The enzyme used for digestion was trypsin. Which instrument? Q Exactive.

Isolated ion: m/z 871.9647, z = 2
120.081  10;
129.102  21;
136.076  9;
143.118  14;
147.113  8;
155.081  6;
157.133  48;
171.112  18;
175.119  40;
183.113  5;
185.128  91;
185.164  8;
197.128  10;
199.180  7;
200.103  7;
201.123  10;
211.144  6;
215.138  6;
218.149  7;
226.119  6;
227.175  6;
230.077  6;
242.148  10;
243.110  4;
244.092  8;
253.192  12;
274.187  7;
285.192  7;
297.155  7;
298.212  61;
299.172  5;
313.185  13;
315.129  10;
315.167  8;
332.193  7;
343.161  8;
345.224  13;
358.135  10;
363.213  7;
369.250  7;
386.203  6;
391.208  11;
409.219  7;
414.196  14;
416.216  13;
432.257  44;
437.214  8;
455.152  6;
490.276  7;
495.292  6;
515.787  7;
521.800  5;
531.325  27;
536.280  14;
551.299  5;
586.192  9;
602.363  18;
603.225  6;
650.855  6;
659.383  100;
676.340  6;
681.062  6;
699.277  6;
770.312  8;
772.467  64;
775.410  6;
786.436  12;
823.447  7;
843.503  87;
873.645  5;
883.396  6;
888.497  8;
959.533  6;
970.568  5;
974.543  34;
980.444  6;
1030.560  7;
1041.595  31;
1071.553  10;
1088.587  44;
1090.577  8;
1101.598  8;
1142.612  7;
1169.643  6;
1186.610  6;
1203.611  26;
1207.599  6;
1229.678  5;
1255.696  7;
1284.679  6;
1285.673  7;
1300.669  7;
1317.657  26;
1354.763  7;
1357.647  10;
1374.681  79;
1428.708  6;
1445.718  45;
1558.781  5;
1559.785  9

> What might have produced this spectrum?
1) ALLAGNDNMALGAVSAVR - near certain

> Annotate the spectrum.
143.118: LG-CO internal, 157.133: a2, 171.112: LG internal, 175.119: y1, 185.128: b2, 199.180: LL-CO internal, 227.175: LL internal, 230.077: ND internal, 242.148: LAG internal, 243.110: AGN internal, 274.187: y2, 298.212: b3, 313.185: ALGA internal, 315.167: GAVS internal, 345.224: y3, 358.135: AGND internal, 369.250: b4, 432.257: y4, 531.325: y5, 536.280: y11-NH3++, 602.363: y6, 659.383: y7, 772.467: y8, 843.503: y9, 883.396: b9-NH3, 974.543: y10, 1071.553: y11-NH3, 1088.587: y11, 1203.611: y12, 1317.657: y13, 1357.647: y14-NH3, 1374.681: y14, 1445.718: y15

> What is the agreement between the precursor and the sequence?
The calculated m/z equals 871.9645; accordingly, the error equals +0.2 ppm.

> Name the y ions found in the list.
y1, y2, y3, y4, y5, y6, y7, y8, y9, y10, y11, y12, y13, y14 and y15.

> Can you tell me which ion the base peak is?
Ion y7 is the peak at m/z 659.383: the last 7 residues (GAVSAVR), charge 1+.

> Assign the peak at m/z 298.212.
The signal at m/z 298.212 corresponds to b3, namely the first 3 residues (ALL), charge 1+.